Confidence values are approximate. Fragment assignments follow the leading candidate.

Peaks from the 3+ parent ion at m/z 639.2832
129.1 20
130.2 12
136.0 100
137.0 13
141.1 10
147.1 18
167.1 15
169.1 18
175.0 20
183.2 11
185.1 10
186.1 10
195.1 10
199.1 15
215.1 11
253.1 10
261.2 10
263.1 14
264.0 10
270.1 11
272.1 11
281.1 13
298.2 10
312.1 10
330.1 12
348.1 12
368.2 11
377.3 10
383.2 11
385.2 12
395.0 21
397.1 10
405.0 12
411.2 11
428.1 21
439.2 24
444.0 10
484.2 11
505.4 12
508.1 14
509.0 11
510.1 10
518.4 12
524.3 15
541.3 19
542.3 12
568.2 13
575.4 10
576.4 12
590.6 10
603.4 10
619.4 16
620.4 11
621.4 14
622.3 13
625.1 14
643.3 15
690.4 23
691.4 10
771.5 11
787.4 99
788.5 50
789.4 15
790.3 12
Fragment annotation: y1 +R (175.0), y4 +ITE (518.4), y5 +T (619.4), y6 +A (690.4), y7 +P (787.4), y6 13C (691.4), y7 13C (788.5)
Match: EES[Phospho]EEGFQIPATITER
Confidence in the match: 0.99
Could also be: nothing close
Modified residues: phosphorylation on S3
Share of listed intensity explained: 22%
Species: Mus musculus
Neutral mass: 1914.828 Da

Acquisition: The sample is from Mus musculus. Mass spectrometer used: Orbitrap Fusion Lumos. Fragment masses are of low resolution, good to about 0.5 m/z.